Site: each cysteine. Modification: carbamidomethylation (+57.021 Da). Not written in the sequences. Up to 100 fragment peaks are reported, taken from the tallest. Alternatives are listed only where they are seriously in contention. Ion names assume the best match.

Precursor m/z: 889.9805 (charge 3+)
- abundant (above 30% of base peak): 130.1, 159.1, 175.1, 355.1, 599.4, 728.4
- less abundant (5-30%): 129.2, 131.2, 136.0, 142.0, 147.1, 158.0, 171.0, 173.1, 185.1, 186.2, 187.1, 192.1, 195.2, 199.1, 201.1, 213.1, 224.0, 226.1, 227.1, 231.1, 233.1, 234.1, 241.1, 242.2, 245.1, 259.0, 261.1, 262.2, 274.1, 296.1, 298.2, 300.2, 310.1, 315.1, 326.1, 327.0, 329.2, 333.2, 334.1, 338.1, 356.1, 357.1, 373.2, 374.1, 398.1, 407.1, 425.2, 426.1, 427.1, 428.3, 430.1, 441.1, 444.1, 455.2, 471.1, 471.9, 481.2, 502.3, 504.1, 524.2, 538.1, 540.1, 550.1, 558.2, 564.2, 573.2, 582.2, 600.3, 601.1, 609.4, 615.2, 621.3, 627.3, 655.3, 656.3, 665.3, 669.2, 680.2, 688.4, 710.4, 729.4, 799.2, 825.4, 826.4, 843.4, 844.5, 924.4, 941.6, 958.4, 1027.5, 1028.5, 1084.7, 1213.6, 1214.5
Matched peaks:
b2++	130.1
immonium W	159.1
y1+	175.1
a2+	231.1
b2-H2O+	241.1
b2+	259.0
y2+	274.1
y5++	300.2
b3-H2O+	355.1
b3-H2O+ M+1	356.1
b3+ or y3+	373.2
b4-H2O+	426.1
b4+	444.1
y4+	502.3
b5+	573.2
y5+	599.4
y5+ M+1	600.3
y10++	656.3
y6-H2O+	710.4
y6+	728.4
y6+ M+1	729.4
y7+	843.4
y7+ M+1	844.5
y8+	958.4
y9-H3PO4+	1027.5
y9-H3PO4+ M+1	1028.5
y10-H3PO4+	1213.6
y10-H3PO4+ M+1	1214.5
Proposed peptides:
* EENAEEDDES(ph)EWS(ph)DDEPEVVR (prob. 98%)
Modifications: phosphorylation on S10 and phosphorylation on S13
Elemental formula: C101H148N26O55P2
Mass error: +5.2 ppm
Backbone bonds with an ion: 11 of 20
Observed mass: 2666.920 Da
Order taken from the database: N3-A4, E6-E11, W12-S13, E18-V19

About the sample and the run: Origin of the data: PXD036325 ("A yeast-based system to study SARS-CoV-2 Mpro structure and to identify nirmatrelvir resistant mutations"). Organisms in this study: Saccharomyces cerevisiae and Caenorhabditis elegans. The study builds a yeast system in which growth reports SARS-CoV-2 main protease (Mpro) activity and uses it to find nirmatrelvir-resistant Mpro mutants. The proteomics part compares whole-cell proteomes of yeast expressing active Mpro against yeast expressing the catalytically inactive C145A mutant, with three independent cultures each. Recorded for this sample: strain: BY4741 pdr5 deletion; material: whole-cell lysate; medium: SC-Ura with 2% galactose; time: 6 h galactose induction. These spectra were measured on Orbitrap Fusion Lumos. Expect fragment mass errors of up to 0.5 m/z.